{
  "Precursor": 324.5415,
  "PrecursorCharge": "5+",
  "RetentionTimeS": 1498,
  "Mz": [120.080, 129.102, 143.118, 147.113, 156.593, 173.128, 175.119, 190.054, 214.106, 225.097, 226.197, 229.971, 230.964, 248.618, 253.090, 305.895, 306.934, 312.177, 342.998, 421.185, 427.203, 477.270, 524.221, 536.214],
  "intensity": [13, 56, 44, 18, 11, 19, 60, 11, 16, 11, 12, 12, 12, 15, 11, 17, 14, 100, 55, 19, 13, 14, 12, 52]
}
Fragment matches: 312.177 is y2, 175.119 is y1, 214.106 is y3++, 427.203 is y3, 524.221 is int DRDH, 156.593 is y2++, 190.054 is b1
Sequence: (ac)-M(ox)DRDHINDHDHR
Probability: 0.90
Modifications: acetylation on the N-terminus and oxidation on M1
Source protein: Protein SNA3 (SNA3, P14359)
Residues: 1-12
Protein's organism: Saccharomyces cerevisiae
Measured neutral mass: 1617.671 Da
Order not fixed by the main ion series: D2-H9

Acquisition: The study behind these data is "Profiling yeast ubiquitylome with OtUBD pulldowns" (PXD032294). Material from Saccharomyces cerevisiae was analysed. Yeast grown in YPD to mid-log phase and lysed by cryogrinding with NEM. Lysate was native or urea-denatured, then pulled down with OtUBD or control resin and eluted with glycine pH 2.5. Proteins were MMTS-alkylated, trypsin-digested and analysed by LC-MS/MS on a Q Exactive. Sample details: material: whole cell lysate, affinity pulldown eluate; medium: YPD; time: mid-exponential phase. Digestion: trypsin. For these measurements the instrument was Q Exactive.